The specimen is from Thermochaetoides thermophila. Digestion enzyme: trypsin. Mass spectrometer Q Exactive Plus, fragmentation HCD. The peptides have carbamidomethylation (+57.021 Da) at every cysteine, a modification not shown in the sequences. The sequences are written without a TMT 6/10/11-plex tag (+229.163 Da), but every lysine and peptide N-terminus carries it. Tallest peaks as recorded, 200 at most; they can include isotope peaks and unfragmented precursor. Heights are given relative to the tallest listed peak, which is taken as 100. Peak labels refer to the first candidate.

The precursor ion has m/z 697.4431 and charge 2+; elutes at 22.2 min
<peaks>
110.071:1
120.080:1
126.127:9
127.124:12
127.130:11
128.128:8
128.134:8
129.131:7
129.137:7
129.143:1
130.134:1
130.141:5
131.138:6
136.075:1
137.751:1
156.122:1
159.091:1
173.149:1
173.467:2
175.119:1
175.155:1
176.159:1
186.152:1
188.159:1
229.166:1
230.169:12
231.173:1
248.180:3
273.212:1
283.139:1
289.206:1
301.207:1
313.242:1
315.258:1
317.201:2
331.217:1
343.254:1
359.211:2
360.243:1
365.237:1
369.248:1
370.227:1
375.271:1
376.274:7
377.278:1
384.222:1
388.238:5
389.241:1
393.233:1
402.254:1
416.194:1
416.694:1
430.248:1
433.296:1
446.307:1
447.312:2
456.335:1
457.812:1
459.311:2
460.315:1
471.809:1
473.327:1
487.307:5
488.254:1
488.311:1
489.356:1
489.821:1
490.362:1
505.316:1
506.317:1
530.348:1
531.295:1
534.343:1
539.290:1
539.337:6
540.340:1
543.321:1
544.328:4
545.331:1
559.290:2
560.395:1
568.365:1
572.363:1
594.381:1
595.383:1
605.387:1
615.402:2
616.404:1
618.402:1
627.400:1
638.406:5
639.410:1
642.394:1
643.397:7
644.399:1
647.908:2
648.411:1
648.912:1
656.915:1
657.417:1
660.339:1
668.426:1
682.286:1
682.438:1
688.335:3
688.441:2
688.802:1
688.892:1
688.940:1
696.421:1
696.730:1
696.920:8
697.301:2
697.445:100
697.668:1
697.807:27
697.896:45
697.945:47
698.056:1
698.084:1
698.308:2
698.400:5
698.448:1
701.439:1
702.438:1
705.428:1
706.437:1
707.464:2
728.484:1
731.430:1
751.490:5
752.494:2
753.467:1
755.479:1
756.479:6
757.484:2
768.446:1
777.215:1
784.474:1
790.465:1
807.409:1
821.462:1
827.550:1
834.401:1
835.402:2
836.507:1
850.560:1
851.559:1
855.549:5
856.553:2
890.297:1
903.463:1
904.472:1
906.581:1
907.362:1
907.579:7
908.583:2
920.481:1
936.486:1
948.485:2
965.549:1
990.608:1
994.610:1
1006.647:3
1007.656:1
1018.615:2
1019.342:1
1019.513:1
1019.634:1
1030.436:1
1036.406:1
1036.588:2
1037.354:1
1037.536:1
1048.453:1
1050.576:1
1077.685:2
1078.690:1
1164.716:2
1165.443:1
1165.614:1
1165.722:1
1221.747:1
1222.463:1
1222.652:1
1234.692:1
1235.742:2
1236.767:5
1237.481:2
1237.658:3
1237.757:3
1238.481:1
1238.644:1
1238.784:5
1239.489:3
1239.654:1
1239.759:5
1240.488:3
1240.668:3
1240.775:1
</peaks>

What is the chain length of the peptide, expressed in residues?
Residue count: 9.

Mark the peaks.
y1 = 376.27, y2 = 539.34, y3 = 638.41, y4 = 751.49, y5 = 850.56, y6 = 907.58, y7 = 1006.65, y8 = 1077.69, b1 = 317.20, b2 = 388.24, b3 = 487.31, b4 = 544.33, b5 = 643.40, b6 = 756.48, b7 = 855.55, b8 = 1018.62, b2-H2O = 370.23, a1 = 289.21, a2 = 360.24, a3 = 459.31, a5 = 615.40, a6 = 728.48, a7 = 827.55, precursor-H2O^2 = 688.44, precursor^2 = 697.45, int. VGVI = 369.25, Y immonium = 136.08, cleaved tag = 230.17, tag reporter = 126.13, tag reporter = 127.12, tag reporter = 127.13, tag reporter = 128.13, tag reporter = 128.13, tag reporter = 129.13, tag reporter = 129.14, tag reporter = 129.14, tag reporter = 130.13, tag reporter = 130.14, tag reporter = 131.14, cleaved tag iso1 = 231.17, y1 iso1 = 377.28, b2 iso1 = 389.24, a3 iso1 = 460.32, b3 iso1 = 488.31, y2 iso1 = 540.34, b4 iso1 = 545.33, a5 iso1 = 616.40, y3 iso1 = 639.41, b5 iso1 = 644.40, precursor-H2O^2 iso1 = 688.94, y4 iso1 = 752.49, b6 iso1 = 757.48, y5 iso1 = 851.56, b7 iso1 = 856.55, y6 iso1 = 908.58, y7 iso1 = 1007.66, y8 iso1 = 1078.69

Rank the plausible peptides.
SAVGVIVYK
ID confidence: very strong
Further peaks fit a co-eluting peptide: EAEEFLAK, charge 2, m/z 697.90; its peaks: b2 = 430.25, y2 = 447.31, b3 = 559.29, y3 = 560.40, b4 = 688.34, y4 = 707.46, b5 = 835.40, y5 = 836.51, b6 = 948.49, y6 = 965.55, y7 = 1036.59